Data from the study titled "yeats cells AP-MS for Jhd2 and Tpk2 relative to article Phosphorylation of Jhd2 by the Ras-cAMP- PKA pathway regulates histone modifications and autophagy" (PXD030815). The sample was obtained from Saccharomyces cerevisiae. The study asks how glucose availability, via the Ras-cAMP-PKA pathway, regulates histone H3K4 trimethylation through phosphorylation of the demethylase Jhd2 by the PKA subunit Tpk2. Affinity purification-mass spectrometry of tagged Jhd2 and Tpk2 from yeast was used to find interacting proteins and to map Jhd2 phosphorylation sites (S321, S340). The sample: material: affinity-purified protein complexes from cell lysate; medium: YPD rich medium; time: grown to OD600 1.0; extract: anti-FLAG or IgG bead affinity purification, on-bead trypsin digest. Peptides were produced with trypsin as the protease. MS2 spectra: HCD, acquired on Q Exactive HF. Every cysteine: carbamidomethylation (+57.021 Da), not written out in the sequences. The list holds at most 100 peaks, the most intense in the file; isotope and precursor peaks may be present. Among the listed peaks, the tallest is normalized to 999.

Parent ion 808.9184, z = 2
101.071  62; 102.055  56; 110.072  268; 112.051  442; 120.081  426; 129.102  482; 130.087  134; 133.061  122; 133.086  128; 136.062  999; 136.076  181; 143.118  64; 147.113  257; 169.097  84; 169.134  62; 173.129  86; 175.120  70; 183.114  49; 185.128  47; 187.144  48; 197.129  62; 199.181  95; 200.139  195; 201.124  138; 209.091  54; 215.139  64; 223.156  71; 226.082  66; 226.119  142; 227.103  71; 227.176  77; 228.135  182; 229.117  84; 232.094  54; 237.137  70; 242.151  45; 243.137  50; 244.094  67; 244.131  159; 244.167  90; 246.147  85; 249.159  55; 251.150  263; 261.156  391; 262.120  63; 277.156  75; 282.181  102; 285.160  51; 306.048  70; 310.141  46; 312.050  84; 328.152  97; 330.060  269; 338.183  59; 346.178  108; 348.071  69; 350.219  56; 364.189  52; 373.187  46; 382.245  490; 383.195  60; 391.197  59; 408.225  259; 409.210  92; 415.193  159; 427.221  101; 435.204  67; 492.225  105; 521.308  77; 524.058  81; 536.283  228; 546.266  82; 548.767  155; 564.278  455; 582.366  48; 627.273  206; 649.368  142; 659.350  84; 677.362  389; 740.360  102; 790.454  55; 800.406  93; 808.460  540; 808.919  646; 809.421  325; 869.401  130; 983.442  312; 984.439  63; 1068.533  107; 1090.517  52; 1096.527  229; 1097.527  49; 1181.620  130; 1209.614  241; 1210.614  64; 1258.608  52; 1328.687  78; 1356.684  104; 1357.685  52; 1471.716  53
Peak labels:
y1: 147.113
y2: 261.156
y3: 408.225
y4: 521.308
b3: 415.193
b5: 627.273
b6: 740.360
b7: 869.401
b7++: 435.204
b8: 983.442
b8++: 492.225
b9: 1096.527
b9++: 548.767
b10: 1209.614
b11: 1356.684
y1-H2O: 129.102
y1-NH3: 130.087
y2-NH3: 244.131
y3-NH3: 391.197
a9: 1068.533
a10: 1181.620
a11: 1328.687
prec-NH3++: 800.406
prec++: 808.919
Imm-E: 102.055
Imm-F: 120.081
prec++ isotope: 809.421
b8 isotope: 984.439
b9 isotope: 1097.527
b10 isotope: 1210.614
b11 isotope: 1357.685
Peptide call: REEPDLENLLFNK [99%]
Mods: none
Chemical formula: C71H113N19O24
Precursor error: +1.0 ppm
Backbone bonds with an ion: 9 of 12
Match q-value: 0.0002
Source protein: 6-phosphogluconate dehydrogenase, decarboxylating 1 (GND1, P38720)
Residues: 380-392
Species: Saccharomyces cerevisiae
Observed mass: 1615.822 Da
Cleavage: one end was not made by the enzyme